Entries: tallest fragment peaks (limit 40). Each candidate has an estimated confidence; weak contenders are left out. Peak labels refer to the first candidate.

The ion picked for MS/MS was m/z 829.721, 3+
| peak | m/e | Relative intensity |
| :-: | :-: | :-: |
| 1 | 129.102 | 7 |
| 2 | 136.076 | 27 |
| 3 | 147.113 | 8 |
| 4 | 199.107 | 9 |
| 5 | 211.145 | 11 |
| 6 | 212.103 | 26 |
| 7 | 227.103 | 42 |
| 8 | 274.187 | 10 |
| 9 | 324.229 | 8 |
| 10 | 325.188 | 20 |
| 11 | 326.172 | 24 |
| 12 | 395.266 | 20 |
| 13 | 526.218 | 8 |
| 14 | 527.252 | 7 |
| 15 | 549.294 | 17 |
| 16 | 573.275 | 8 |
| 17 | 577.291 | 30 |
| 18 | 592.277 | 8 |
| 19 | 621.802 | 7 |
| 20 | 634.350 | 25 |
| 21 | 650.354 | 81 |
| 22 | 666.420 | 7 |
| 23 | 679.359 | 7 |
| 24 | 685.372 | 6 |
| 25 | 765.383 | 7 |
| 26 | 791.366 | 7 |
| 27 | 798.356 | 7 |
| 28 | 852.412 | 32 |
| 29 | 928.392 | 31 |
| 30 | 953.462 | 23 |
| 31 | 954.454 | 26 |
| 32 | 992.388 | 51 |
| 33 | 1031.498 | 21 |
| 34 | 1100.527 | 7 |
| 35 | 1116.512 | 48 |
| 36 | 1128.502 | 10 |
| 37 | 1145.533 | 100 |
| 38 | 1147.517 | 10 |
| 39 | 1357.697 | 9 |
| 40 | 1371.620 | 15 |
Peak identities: {"y1 +K": 147.113, "y5": 650.354, "y6 +D": 765.383, "y7 +S": 852.412, "y8 +T": 953.462, "b5": 577.291, "b9": 1031.498, "b10 +N": 1145.533, "b10 2+": 573.275, "b11 2+ +P": 621.802, "y1-H2O": 129.102, "a5": 549.294, "internal PE-CO": 199.107, "internal NP": 212.103, "internal PE": 227.103, "immonium Y": 136.076}
Match: GPWVHPEIDNPEYTSDP(ox)NLYK
Reliability: tentative, 40%
Lower-ranked matches: none

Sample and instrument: The study's record names Spodoptera frugiperda and Trichoplusia ni. Experimental condition: strain: High Five; material: cells; extract: tryptic peptides, high pH reversed-phase prefractionated; method: MaxQuant Andromeda peak list, HCD FTMS. Proteins were digested with trypsin. Multiply charged fragments may be listed at their singly charged m/z, since the data were charge-deconvoluted.